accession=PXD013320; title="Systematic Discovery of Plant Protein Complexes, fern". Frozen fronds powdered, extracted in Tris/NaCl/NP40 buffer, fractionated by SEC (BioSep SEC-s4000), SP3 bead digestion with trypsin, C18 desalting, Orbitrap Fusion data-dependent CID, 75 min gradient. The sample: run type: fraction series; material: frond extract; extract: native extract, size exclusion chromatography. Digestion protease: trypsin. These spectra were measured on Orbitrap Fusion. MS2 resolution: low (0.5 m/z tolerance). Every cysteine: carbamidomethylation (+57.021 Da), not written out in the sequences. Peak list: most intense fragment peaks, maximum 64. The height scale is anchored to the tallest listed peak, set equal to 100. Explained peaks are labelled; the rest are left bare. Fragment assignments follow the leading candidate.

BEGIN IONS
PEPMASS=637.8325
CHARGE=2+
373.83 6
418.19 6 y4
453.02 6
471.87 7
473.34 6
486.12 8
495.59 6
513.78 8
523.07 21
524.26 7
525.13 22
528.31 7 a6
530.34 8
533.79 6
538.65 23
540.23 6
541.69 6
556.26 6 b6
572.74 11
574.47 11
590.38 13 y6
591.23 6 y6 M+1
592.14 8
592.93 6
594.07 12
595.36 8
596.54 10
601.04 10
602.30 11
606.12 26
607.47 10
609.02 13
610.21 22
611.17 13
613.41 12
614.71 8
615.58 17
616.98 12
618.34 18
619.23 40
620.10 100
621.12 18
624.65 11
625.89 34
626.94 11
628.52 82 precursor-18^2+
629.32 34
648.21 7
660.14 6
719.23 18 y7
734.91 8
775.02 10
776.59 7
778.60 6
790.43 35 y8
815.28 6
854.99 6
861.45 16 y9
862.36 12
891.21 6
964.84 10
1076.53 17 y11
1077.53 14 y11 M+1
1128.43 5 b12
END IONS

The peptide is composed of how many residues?
Length: 13 residues.

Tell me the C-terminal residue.
Lysine (K)

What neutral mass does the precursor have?
1273.650 Da; that is (m/z − 1.00728) times 2.

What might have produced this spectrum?
VVSQAAEATEAAK (99%)